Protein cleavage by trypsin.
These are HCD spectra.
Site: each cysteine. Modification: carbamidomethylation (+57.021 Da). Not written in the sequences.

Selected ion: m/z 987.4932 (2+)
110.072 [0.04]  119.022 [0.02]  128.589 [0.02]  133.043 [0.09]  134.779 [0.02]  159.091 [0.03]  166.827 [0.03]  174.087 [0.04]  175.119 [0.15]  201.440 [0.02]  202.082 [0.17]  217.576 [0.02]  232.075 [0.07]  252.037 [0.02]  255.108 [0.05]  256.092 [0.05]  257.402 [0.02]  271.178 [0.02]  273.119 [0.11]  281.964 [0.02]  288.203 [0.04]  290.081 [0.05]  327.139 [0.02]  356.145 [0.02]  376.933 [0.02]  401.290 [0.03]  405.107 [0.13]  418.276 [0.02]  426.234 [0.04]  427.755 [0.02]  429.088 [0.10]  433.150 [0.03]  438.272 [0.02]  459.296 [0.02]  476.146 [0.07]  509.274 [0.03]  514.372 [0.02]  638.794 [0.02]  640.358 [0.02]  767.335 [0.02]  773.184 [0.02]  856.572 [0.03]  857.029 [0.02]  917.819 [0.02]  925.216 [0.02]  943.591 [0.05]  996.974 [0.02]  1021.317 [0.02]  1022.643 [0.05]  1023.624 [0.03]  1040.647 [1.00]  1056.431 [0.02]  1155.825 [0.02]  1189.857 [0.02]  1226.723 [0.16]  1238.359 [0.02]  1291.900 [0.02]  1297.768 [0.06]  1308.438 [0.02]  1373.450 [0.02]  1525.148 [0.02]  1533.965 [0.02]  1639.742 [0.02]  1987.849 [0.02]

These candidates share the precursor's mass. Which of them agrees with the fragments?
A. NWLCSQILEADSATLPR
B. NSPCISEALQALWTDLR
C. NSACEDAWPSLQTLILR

Result: C, NSACEDAWPSLQTLILR.

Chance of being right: 0.99
Assignments: y1 = 175.119, y2 = 288.203, y3 = 401.290, y4 = 514.372, y7 = 856.572, y8 = 943.591, y9 = 1040.647, y10 = 1226.723, y11 = 1297.768, b2 = 202.082, b3 = 273.119, b4 = 433.150, y2-NH3 = 271.178, y9-H2O = 1022.643, y9-NH3 = 1023.624, b3-H2O = 255.108, b3-NH3 = 256.092, a2 = 174.087, internal AC = 232.075, internal CE = 290.081, internal CED = 405.107, internal PSLQ = 426.234, internal ACED = 476.146, imm(C(cam)) = 133.043, imm(W) = 159.091